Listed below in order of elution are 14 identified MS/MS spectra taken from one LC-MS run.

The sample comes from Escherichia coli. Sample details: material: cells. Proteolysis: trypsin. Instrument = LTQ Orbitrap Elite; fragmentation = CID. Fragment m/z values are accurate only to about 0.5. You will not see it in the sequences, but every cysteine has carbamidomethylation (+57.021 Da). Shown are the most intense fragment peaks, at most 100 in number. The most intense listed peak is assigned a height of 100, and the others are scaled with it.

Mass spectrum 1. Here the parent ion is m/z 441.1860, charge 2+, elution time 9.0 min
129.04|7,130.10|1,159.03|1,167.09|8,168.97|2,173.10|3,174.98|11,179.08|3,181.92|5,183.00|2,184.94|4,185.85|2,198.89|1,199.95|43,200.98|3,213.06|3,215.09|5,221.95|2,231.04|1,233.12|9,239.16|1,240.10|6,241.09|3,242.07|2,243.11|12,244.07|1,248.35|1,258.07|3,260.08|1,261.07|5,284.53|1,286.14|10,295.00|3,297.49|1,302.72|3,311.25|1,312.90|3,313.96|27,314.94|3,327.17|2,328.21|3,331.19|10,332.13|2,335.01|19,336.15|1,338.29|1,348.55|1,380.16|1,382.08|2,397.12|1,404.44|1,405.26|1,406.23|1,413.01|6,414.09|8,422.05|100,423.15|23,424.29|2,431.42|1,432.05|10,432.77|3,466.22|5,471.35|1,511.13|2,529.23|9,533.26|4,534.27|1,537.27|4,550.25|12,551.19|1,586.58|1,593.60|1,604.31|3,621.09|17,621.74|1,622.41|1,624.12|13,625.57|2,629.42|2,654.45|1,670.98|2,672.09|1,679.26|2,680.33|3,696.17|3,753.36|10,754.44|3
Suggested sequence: EMAQSCR (firm, 99%)
Theoretical neutral mass: 880.3531 Da | Explained intensity: 46% | Backbone bonds with an ion: 5 of 6 | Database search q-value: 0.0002 | Protein's organism: Escherichia coli
Annotated peaks: 174.98 y1, 335.01 y2, 422.05 y3, 550.25 y4, 621.09 y5, 261.07 b2, 243.11 b2-18, 313.96 b3-18, 233.12 a2, 423.15 y3 iso1, 551.19 y4 iso1

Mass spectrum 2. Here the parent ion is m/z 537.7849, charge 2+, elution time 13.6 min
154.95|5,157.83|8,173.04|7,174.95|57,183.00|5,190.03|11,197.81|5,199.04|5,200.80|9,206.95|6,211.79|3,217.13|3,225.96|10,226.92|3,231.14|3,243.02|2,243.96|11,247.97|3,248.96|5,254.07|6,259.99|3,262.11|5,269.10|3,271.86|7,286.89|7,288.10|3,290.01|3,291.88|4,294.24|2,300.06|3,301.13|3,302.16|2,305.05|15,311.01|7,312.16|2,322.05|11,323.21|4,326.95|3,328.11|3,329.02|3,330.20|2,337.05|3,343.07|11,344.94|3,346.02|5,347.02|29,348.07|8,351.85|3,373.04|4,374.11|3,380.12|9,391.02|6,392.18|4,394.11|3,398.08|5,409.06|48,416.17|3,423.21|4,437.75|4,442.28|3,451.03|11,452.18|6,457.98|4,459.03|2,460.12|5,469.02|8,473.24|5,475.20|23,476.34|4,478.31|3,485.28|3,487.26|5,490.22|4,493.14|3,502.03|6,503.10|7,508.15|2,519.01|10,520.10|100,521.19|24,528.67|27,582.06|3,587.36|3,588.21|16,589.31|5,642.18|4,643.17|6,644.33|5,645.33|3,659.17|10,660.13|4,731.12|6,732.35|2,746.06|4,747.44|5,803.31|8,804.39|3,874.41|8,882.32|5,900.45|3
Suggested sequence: EAAGSALKGDR (firm, 99%)
Theoretical neutral mass: 1073.5465 Da | Explained intensity: 31% | Backbone bonds with an ion: 8 of 10 | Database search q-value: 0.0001 | Protein's organism: Escherichia coli
Annotated peaks: 174.95 y1, 290.01 y2, 347.02 y3, 475.20 y4, 588.21 y5, 659.17 y6, 803.31 y8, 874.41 y9, 642.18 y6-17, 183.00 b2-18, 254.07 b3-18, 311.01 b4-18, 398.08 b5-18, 882.32 b10-18, 173.04 a2, 243.96 a3, 528.67 parent-18(2+), 476.34 y4 iso1, 589.31 y5 iso1, 660.13 y6 iso1, 804.39 y8 iso1

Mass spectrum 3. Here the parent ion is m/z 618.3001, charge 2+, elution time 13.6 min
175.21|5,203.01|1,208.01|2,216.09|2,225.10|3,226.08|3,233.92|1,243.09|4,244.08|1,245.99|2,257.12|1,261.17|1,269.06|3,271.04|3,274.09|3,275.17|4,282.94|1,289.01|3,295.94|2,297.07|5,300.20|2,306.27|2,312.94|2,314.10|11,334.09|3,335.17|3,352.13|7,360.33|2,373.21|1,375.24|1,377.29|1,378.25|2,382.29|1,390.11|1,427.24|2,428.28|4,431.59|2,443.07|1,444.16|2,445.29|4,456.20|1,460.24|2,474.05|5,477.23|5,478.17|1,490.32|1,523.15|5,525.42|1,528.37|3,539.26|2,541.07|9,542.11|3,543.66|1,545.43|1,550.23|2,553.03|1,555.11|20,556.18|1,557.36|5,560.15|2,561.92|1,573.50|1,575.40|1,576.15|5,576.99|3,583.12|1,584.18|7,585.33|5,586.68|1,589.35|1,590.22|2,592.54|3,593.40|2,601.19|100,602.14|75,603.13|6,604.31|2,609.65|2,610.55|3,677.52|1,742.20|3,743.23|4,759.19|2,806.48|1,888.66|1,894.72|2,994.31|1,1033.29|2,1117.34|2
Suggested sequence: ANGTSQTVKDNT (good, 90%)
Theoretical neutral mass: 1234.5790 Da | Explained intensity: 7% | Backbone bonds with an ion: 3 of 11 | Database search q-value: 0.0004 | Protein's organism: Escherichia coli
Annotated peaks: 477.23 y4, 576.15 y5, 243.09 b3, 225.10 b3-18, 541.07 b6-18, 742.20 b8-17, 478.17 y4 iso1

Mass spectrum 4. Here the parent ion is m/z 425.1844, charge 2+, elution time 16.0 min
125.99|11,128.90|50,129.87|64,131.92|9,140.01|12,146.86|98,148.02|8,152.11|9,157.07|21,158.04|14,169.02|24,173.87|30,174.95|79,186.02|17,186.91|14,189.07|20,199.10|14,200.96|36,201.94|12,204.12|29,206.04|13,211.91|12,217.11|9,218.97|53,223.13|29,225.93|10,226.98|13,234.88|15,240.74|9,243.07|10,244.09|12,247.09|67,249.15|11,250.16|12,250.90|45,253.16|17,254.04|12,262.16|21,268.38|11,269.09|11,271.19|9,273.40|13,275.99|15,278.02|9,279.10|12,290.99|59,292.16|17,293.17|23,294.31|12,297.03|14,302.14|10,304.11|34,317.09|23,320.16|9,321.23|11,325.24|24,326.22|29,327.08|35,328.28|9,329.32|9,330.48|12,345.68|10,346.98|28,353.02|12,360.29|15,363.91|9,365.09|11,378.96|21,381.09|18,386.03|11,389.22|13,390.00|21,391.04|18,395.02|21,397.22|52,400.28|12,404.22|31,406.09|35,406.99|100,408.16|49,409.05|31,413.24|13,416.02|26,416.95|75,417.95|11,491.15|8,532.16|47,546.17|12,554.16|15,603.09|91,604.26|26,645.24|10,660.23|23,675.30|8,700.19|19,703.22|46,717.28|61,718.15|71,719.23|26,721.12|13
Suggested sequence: MDGHFDK (firm, 99%)
Theoretical neutral mass: 848.3487 Da | Explained intensity: 26% | Backbone bonds with an ion: 5 of 6 | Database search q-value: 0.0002 | Protein's organism: Escherichia coli
Annotated peaks: 146.86 y1, 262.16 y2, 546.17 y4, 603.09 y5, 718.15 y6, 247.09 b2, 304.11 b3, 703.22 b6, 128.90 y1-18, 218.97 a2, 275.99 a3, 416.02 parent-18(2+), 604.26 y5 iso1, 719.23 y6 iso1

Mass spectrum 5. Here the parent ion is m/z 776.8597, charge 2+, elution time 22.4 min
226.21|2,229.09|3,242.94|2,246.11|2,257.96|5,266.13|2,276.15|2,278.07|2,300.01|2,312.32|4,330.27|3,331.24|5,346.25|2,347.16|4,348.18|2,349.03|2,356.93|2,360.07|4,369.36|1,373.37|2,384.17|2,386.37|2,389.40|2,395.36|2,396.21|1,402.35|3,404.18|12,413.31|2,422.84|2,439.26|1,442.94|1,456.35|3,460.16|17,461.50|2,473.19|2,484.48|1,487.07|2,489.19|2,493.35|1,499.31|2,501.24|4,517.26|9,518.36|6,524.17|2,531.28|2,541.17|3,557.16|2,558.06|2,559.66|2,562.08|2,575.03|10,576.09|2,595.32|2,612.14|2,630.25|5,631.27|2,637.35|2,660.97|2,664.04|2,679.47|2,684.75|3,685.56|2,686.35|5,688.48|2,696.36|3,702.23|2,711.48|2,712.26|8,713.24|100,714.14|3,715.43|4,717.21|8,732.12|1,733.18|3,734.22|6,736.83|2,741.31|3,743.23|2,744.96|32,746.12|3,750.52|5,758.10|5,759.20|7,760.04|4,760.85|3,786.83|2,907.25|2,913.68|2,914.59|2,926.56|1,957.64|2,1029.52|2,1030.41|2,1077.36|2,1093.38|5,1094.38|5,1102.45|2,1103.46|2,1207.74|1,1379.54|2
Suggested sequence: M(+15.99)ERGNGSTEDLTAR (good, 90%)
Theoretical neutral mass: 1551.6947 Da | Explained intensity: 11% | Backbone bonds with an ion: 3 of 13 | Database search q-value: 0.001 | Protein's organism: Escherichia coli
Annotated peaks: 347.16 y3, 460.16 y4, 575.03 y5, 1093.38 b10, 229.09 y2-17, 686.35 y6-18, 1102.45 y11-18, 576.09 y5 iso1

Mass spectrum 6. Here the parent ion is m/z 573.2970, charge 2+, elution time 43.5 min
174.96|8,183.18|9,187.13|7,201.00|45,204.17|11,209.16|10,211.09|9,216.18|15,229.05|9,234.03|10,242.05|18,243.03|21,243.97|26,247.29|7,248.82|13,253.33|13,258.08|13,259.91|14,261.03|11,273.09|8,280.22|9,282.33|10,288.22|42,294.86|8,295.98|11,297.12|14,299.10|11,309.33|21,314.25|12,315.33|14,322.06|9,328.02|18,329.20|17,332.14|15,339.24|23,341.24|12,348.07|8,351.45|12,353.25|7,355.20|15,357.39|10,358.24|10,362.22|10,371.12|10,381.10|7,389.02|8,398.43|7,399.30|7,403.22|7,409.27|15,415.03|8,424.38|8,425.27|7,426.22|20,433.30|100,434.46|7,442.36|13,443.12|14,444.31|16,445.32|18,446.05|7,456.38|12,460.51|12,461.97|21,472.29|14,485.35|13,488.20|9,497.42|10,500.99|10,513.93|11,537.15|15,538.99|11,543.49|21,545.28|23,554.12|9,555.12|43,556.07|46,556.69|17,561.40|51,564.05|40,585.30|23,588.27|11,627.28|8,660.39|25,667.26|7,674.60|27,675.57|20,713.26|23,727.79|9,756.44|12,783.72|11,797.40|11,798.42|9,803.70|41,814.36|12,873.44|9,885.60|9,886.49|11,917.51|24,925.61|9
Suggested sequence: DLNELQTQGK (firm, 99%)
Theoretical neutral mass: 1144.5724 Da | Explained intensity: 24% | Backbone bonds with an ion: 7 of 9 | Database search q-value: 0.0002 | Protein's organism: Escherichia coli
Annotated peaks: 204.17 y2, 433.30 y4, 561.40 y5, 803.70 y7, 917.51 y8, 472.29 b4, 585.30 b5, 814.36 b7, 187.13 y2-17, 314.25 y3-18, 211.09 b2-18, 797.40 b7-17, 444.31 a4, 564.05 parent-18(2+), 434.46 y4 iso1

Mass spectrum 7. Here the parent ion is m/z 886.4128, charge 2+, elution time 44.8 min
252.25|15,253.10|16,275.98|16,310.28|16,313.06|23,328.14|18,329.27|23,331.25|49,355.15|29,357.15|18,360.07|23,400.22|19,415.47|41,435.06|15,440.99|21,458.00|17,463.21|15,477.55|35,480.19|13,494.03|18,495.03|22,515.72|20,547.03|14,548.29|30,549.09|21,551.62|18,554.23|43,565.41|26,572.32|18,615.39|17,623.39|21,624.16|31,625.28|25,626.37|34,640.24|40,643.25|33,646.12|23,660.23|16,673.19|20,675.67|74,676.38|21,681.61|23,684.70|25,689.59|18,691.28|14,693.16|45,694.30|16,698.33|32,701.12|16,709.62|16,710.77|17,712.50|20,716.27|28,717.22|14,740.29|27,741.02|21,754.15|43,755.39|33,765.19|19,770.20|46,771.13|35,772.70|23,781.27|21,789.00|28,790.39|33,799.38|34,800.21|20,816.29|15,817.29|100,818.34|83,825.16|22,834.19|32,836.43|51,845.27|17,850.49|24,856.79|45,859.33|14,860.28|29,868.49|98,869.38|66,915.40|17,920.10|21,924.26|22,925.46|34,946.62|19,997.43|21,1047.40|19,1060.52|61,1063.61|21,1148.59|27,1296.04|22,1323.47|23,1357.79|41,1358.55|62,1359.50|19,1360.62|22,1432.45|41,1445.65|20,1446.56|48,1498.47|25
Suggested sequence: AKQSPNTMSDM(+15.99)AAFEK (good, 95%)
Theoretical neutral mass: 1770.7917 Da | Explained intensity: 13% | Backbone bonds with an ion: 7 of 15 | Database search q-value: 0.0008 | Protein's organism: Escherichia coli
Annotated peaks: 565.41 y5, 712.50 y6, 458.00 y8(2+), 1357.79 y12, 328.14 b3, 415.47 b4, 626.37 b6, 1060.52 b10, 675.67 b13(2+), 548.29 y5-17, 310.28 b3-18

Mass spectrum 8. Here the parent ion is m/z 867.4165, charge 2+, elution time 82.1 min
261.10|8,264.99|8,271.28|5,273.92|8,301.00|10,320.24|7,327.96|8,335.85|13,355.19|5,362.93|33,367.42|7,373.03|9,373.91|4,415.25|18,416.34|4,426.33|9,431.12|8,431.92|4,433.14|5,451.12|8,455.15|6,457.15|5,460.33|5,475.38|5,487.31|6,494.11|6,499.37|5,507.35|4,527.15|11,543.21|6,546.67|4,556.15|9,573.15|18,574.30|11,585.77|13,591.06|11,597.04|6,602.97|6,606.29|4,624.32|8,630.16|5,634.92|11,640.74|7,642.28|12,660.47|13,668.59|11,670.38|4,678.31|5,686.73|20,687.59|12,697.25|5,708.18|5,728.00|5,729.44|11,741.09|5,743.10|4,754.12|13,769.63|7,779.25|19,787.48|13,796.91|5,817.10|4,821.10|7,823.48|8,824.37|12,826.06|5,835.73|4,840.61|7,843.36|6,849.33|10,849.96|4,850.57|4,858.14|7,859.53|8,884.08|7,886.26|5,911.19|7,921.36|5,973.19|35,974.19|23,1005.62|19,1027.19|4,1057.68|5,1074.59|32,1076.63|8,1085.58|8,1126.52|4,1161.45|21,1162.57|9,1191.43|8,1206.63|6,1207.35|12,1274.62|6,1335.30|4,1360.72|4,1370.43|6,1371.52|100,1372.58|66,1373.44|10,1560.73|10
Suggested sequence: YAQPLSTDEWQNGPK (firm, 99%)
Theoretical neutral mass: 1732.8057 Da | Explained intensity: 47% | Backbone bonds with an ion: 9 of 14 | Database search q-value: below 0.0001 | Protein's organism: Escherichia coli
Annotated peaks: 301.00 y3, 415.25 y4, 543.21 y5, 729.44 y6, 973.19 y8, 487.31 y8(2+), 1074.59 y9, 1161.45 y10, 1274.62 y11, 1371.52 y12, 686.73 y12(2+), 362.93 b3, 460.33 b4, 573.15 b5, 660.47 b6, 1005.62 b9, 1191.43 b10, 556.15 b5-17, 642.28 b6-18, 416.34 y4 iso1, 974.19 y8 iso1, 1162.57 y10 iso1, 1372.58 y12 iso1

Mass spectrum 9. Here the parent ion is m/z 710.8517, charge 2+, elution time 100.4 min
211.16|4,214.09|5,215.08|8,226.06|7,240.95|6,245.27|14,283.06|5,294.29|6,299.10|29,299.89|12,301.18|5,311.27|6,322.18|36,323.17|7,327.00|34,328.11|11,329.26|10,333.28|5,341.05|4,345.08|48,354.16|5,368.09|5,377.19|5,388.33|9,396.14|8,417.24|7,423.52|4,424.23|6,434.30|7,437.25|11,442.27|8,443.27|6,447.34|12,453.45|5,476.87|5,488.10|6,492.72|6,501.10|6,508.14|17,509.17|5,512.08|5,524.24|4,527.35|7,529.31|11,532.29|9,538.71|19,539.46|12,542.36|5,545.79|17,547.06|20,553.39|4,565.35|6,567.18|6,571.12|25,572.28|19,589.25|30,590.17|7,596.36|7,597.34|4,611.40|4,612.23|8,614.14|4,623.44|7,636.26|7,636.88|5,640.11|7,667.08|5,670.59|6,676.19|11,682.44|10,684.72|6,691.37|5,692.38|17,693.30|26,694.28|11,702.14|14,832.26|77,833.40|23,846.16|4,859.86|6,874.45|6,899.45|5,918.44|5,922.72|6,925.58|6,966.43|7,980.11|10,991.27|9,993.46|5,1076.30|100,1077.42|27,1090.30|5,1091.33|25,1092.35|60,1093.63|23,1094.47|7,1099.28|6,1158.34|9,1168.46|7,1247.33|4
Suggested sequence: GEGTPFPVQADFR (firm, 99%)
Theoretical neutral mass: 1419.6783 Da | Explained intensity: 42% | Backbone bonds with an ion: 8 of 12 | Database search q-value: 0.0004 | Protein's organism: Escherichia coli
Annotated peaks: 322.18 y2, 437.25 y3, 508.14 y4, 636.26 y5, 832.26 y7, 1076.30 y9, 538.71 y9(2+), 682.44 y12(2+), 345.08 b4, 442.27 b5, 589.25 b6, 1099.28 b11, 226.06 b3-18, 327.00 b4-18, 424.23 b5-18, 571.12 b6-18, 966.43 b10-18, 509.17 y4 iso1, 590.17 b6 iso1, 833.40 y7 iso1, 1077.42 y9 iso1

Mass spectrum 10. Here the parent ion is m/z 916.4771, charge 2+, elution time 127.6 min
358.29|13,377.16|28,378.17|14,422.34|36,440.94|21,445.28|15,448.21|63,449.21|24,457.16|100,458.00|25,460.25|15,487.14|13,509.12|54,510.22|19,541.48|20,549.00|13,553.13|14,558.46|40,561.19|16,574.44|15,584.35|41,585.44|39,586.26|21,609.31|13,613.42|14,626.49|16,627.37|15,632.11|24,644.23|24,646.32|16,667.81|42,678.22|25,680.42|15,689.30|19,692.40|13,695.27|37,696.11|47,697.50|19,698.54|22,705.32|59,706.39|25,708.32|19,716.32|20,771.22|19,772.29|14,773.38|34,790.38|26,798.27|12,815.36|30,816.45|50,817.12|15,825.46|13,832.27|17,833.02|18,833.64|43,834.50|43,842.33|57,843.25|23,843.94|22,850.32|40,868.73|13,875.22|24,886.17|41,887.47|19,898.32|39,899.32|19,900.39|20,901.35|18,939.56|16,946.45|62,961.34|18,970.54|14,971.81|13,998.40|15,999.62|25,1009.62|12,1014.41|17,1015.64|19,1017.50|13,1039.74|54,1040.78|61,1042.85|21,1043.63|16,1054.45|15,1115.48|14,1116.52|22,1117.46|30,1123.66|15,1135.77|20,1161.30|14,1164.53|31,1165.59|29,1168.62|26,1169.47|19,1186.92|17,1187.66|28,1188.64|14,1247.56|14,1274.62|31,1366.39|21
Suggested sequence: (-17.03)-QPVSASDFALQFTPGKR (firm, 99%)
Theoretical neutral mass: 1830.9264 Da | Explained intensity: 26% | Backbone bonds with an ion: 7 of 16 | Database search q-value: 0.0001 | Protein's organism: Escherichia coli
Annotated peaks: 457.16 y4, 558.46 y5, 705.32 y6, 946.45 y8, 1017.50 y9, 509.12 y9(2+), 1164.53 y10, 553.13 b6, 815.36 b8, 886.17 b9, 1274.62 b12, 377.16 b4-18, 448.21 b5-18, 798.27 b8-17, 458.00 y4 iso1, 706.39 y6 iso1, 1165.59 y10 iso1

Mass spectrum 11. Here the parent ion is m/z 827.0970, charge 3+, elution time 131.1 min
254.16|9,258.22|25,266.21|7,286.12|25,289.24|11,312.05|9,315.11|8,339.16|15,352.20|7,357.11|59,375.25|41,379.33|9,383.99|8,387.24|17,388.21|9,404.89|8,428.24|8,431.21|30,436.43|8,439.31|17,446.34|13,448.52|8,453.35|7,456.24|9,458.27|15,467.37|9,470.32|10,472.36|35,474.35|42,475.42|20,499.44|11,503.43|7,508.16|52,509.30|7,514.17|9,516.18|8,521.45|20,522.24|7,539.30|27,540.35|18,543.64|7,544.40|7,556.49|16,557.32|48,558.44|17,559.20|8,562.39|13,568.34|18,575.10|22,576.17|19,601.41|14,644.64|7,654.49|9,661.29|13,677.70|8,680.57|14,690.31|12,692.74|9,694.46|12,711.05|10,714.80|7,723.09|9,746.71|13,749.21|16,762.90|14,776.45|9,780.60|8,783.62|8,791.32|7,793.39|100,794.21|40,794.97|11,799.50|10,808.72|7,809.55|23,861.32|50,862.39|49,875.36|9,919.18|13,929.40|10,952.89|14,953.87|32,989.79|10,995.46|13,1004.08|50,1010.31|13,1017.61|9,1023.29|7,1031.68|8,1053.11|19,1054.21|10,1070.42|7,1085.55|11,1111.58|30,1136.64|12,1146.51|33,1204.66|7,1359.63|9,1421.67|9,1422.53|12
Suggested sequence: STWVTPSAEAAAEVNAHLTAPLSR (firm, 99%)
Theoretical neutral mass: 2478.2503 Da | Explained intensity: 25% | Backbone bonds with an ion: 7 of 23 | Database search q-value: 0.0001 | Protein's organism: Escherichia coli
Annotated peaks: 472.36 y4, 379.33 y7(2+), 654.49 y12(2+), 861.32 y17(2+), 1146.51 y22(2+), 474.35 b4, 793.39 b16(2+), 456.24 b4-18, 557.32 b5-18, 446.34 a4, 375.25 y3 or b3, 1053.11 y21(2+) or b21(2+), 558.44 b5-18 iso1

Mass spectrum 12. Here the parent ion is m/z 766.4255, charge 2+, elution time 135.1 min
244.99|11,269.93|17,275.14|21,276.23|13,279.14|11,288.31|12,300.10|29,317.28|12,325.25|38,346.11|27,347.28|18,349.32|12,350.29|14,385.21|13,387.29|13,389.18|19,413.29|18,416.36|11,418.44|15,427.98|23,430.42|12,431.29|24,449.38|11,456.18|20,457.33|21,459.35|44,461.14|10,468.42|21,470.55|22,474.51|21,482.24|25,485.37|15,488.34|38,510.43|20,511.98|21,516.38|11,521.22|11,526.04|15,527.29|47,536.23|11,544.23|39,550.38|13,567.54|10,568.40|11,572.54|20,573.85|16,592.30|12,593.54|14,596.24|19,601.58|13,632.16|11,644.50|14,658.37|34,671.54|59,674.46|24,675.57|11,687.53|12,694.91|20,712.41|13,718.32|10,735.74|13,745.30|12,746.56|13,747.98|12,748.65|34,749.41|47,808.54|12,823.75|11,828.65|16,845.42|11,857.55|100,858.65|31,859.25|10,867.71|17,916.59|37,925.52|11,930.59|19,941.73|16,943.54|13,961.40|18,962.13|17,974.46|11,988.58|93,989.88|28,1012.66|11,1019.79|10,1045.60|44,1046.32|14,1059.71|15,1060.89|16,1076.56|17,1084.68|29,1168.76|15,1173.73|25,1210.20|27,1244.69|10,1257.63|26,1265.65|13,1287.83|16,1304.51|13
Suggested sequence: MLNNAMSVVILAAGK (firm, 99%)
Theoretical neutral mass: 1530.8262 Da | Explained intensity: 32% | Backbone bonds with an ion: 10 of 14 | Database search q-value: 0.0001 | Protein's organism: Escherichia coli
Annotated peaks: 275.14 y3, 346.11 y4, 459.35 y5, 572.54 y6, 671.54 y7, 857.55 y9, 988.58 y10, 1059.71 y11, 1173.73 y12, 1287.83 y13, 644.50 y13(2+), 244.99 b2, 544.23 b5, 1257.63 b12, 456.18 b4-17, 527.29 b5-17, 658.37 b6-17, 745.30 b7-17, 858.65 y9 iso1

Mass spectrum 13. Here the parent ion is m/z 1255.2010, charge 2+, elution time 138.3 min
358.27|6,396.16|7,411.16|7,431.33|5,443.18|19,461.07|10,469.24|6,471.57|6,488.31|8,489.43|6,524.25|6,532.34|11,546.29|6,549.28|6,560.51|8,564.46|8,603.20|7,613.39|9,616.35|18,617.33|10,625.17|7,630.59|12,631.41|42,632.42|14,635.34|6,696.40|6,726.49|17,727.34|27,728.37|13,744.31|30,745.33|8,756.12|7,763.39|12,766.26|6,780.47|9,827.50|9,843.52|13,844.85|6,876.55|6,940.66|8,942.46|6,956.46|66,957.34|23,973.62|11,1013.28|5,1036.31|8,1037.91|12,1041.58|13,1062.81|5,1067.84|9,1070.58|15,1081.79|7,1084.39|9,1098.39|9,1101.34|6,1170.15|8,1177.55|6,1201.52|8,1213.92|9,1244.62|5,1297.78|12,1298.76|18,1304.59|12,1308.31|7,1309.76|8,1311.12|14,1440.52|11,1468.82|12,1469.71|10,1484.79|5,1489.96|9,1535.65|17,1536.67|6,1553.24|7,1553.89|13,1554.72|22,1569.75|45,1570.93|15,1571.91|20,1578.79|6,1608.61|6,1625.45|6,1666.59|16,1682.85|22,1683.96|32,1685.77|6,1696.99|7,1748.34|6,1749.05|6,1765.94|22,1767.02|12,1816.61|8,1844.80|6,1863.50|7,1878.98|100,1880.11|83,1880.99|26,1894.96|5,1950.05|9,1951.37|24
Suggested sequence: VAEM(+15.99)LAPVLTGNDLILVQGAGNIGK (firm, 99%)
Theoretical neutral mass: 2508.3622 Da | Explained intensity: 53% | Backbone bonds with an ion: 15 of 24 | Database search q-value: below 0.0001 | Protein's organism: Escherichia coli
Annotated peaks: 431.33 y4, 488.31 y5, 616.35 y7, 744.31 y8, 843.52 y9, 956.46 y10, 1297.78 y13, 1468.82 y15, 1569.75 y16, 1682.85 y17, 1878.98 y19, 1950.05 y20, 1170.15 y23(2+), 631.41 b6, 827.50 b8, 1041.58 b10, 1098.39 b11, 1440.52 b14, 1553.89 b15, 1765.94 b17, 727.34 y8-17, 1535.65 b15-18, 603.20 a6, 1070.58 a11, 617.33 y7 iso1, 632.42 b6 iso1, 745.33 y8 iso1, 957.34 y10 iso1, 1469.71 y15 iso1, 1570.93 y16 iso1, 1767.02 b17 iso1, 1880.11 y19 iso1

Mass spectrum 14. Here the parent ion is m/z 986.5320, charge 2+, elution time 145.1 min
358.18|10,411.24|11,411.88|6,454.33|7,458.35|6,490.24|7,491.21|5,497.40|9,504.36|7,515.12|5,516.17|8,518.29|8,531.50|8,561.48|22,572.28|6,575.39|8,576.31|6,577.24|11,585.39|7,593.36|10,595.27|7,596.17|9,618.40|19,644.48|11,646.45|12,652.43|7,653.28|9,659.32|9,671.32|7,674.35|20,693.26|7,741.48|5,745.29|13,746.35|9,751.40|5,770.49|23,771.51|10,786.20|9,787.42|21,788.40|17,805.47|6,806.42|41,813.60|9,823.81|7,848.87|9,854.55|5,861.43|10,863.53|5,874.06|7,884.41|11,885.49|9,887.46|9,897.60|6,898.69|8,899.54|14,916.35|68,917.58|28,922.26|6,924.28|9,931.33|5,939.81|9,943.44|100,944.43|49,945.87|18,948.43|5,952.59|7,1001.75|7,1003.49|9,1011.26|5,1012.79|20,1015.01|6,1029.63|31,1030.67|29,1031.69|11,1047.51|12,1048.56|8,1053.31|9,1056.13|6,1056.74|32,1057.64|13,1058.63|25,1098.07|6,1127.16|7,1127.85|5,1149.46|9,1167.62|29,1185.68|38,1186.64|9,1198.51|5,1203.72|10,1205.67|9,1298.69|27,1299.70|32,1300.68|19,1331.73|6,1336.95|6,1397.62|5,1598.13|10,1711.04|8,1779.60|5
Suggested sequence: M(+15.99)VENALLEIPTGLIEASR (firm, 99%)
Theoretical neutral mass: 1971.0347 Da | Explained intensity: 45% | Backbone bonds with an ion: 10 of 17 | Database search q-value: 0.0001 | Protein's organism: Escherichia coli
Annotated peaks: 575.39 y5, 745.29 y7, 943.44 y9, 1056.74 y10, 1185.68 y11, 593.36 y11(2+), 1298.69 y12, 863.53 y16(2+), 490.24 b4, 561.48 b5, 674.35 b6, 787.42 b7, 916.35 b8, 1029.63 b9, 1397.62 b13, 1711.04 b16, 671.32 y6-17, 1167.62 y11-18, 358.18 b3-18, 770.49 b7-17, 899.54 b8-17, 646.45 a6, 771.51 b7-17 iso1, 944.43 y9 iso1, 1057.64 y10 iso1, 1186.64 y11 iso1